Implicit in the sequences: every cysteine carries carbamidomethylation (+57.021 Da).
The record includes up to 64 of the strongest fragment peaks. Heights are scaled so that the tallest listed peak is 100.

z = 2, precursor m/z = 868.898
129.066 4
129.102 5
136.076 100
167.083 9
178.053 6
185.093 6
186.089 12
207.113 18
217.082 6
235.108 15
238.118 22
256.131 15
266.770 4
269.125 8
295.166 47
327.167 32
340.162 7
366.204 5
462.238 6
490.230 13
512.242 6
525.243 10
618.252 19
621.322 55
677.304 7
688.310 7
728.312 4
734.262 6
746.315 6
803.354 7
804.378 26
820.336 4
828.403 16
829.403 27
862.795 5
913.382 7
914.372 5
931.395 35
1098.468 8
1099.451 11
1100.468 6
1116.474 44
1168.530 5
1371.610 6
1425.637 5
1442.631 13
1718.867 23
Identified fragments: 295.17 (y2); 366.20 (y3); 621.32 (y6); 186.09 (b2); 340.16 (b4); 525.24 (b6); 688.31 (b7); 931.40 (b10); 1116.47 (b12); 1371.61 (b15); 1442.63 (b16); 913.38 (b10-H2O); 914.37 (b10-NH3); 1098.47 (b12-H2O); 1099.45 (b12-NH3); 129.07 (int(GA)); 167.08 (int(PS-H2O)); 185.09 (int(PS)); 207.11 (int(AY-CO)); 235.11 (int(AY)); 238.12 (int(PSA-H2O)); 256.13 (int(PSA)); 269.13 (int(PGN)); 327.17 (int(PSAA)); 490.23 (int(PSAAY)); 618.25 (int(PGNAYD)); 136.08 (imm. Y)
Candidate peptides:
1. GQPGNAYDGAGQPSAAYL | 90%
Molecular formula: C75H109N21O27
Theoretical neutral mass: 1735.7802 Da
Intensity explained: 75%
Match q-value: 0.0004
Protein match: RNA-binding protein 14 (RBM14, Q96PK6)
Measured neutral mass: 1735.781 Da
Termini: one end was not made by the enzyme
Order taken from the database: G1-Q2, P3-G4, N5-A6, D8-A10, G11-Q12, P13-A15, Y17-L18

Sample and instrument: Sample: Homo sapiens. The sample: strain: HEK293T; material: cell lysate immunoprecipitate; genotype: overexpression of tagged ZMYND8, ubiquitin and SPOP. The digestion used trypsin. Run on LTQ Orbitrap Elite. Peaks come from MaxQuant's processed lists, in which most multiply charged fragments are given as 1+.